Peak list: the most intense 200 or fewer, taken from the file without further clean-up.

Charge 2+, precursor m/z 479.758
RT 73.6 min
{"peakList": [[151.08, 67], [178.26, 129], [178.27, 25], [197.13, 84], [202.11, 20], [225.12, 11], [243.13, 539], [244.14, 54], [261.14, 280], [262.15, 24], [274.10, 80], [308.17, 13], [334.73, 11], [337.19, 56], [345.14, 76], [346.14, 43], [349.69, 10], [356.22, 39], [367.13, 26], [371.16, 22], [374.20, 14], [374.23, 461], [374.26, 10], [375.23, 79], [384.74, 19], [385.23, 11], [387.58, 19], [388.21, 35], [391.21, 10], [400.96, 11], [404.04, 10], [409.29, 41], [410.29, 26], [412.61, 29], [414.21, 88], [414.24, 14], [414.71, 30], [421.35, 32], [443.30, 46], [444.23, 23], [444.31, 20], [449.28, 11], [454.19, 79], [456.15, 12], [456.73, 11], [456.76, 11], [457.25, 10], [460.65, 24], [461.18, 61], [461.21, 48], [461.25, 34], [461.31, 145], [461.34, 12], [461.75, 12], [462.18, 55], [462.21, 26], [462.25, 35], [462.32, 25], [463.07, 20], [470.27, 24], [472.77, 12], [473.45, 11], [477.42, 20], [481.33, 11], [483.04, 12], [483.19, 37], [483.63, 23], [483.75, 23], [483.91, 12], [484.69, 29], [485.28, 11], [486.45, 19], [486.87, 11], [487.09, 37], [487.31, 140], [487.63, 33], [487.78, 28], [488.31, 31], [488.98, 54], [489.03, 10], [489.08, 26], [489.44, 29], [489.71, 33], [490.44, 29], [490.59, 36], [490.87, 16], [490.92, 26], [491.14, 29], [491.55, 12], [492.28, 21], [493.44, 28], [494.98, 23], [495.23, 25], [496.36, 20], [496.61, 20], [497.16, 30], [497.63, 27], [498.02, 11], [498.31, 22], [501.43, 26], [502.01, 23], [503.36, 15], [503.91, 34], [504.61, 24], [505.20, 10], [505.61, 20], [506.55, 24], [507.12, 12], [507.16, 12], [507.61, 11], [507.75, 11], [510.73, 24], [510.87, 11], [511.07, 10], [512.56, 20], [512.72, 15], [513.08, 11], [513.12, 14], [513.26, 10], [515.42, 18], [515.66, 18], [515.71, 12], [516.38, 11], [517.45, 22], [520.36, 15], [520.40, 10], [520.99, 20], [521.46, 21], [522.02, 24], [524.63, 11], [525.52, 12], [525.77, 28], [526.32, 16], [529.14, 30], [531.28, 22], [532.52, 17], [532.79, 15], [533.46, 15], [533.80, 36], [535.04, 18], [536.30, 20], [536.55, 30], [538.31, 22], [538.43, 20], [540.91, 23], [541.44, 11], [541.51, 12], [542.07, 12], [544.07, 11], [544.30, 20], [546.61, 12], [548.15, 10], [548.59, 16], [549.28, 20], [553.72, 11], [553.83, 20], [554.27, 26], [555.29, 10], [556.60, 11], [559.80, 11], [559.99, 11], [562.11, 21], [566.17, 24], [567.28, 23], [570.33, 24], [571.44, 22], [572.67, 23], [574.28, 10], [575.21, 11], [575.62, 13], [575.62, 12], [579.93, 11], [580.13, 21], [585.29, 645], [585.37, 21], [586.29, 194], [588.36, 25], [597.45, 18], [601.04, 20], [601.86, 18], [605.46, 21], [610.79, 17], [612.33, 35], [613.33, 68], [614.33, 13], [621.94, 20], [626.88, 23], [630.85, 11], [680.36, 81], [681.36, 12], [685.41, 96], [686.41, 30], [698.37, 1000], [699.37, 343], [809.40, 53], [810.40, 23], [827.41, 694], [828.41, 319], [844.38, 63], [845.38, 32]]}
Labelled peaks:
y2-H2O	243.13
y2-H2O iso1	244.14
y2	261.14
y2 iso1	262.15
b3	274.10
y3-H2O	356.22
b4	371.16
y3	374.23
y3 iso1	375.23
b5-H2O	454.19
y4	487.31
y4 iso1	488.31
b6-H2O	567.28
b6	585.29
b6 iso1	586.29
y5	588.36
b7-H2O	680.36
b7-H2O iso1	681.36
y6	685.41
y6 iso1	686.41
b7	698.37
b7 iso1	699.37
b8-H2O	809.40
b8-H2O iso1	810.40
b8	827.41
b8 iso1	828.41
Putative IDs: {"TGDPTLLEL": "near certain, 99%"}
From protein: ER degradation-enhancing alpha-mannosidase-like protein 2 (EDEM2, Q9BV94); Species: Homo sapiens; Neutral mass: 957.501 Da; Stretches of unproven order: T1-D3

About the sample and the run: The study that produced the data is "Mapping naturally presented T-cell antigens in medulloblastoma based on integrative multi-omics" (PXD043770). The sample was sourced from Homo sapiens. Conditions of this sample: material: brain tumor tissue; clinical group: medulloblastoma; extract: HLA class I immunoprecipitation (W6/32). Data were acquired on peptides that had not been treated with a protease. MS2 spectra: CID, acquired on Orbitrap Fusion Lumos.